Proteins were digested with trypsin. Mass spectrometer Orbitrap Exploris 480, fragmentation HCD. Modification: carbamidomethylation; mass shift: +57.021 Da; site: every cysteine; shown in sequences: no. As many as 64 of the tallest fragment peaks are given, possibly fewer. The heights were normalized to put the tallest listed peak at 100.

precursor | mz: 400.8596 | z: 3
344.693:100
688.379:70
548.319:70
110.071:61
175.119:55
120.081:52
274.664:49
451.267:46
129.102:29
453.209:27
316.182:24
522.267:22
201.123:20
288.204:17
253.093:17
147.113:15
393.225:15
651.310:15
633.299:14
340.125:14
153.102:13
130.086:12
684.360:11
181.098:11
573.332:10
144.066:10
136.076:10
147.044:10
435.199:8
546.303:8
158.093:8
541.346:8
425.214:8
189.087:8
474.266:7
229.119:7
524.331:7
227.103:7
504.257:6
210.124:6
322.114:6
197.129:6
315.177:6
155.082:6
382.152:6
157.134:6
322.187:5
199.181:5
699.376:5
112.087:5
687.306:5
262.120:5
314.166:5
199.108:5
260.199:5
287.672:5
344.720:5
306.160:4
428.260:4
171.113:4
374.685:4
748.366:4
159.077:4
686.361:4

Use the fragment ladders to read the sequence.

Precursor at m/z 400.8596 and 3+, hence neutral mass 1199.557 Da.

y series | from C-terminus | start H2O + H+ (19.018):
y1 175.119: +156.101 = R
y2 322.187: +147.068 = F
y3 393.225: +71.038 = A
y4 522.267: +129.042 = E
y5 651.310: +129.043 = E
y6 748.366: +97.056 = P
From the last y ion up to MH+: 452.20 = an open gap

b series, reading in from the N-terminus, initial value a proton (1.007):
b2 253.093: +252.086 = a gap that fits D + H (order open)
b3 340.125: +87.032 = S
b4 453.209: +113.084 = L/I

Together the steps give (252.086 Da)SLPEEAFR, with each open stretch written as its mass. L is written for L/I.

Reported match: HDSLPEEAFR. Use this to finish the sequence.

HD accounts for the 252.086 gap (calc. 252.086).
Its calculated mass is 1199.557 Da, and the precursor gives 1199.557.

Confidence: confident, 99%
Assigned peaks:
110.071 → Imm-H
112.087 → Imm-R-NH3
120.081 → Imm-F
158.093 → y1-NH3
175.119 → y1
253.093 → b2
322.114 → b3-H2O
322.187 → y2
340.125 → b3
374.685 → y6++
393.225 → y3
425.214 → a4
435.199 → b4-H2O
453.209 → b4
504.257 → y4-H2O
522.267 → y4
633.299 → y5-H2O
651.310 → y5
748.366 → y6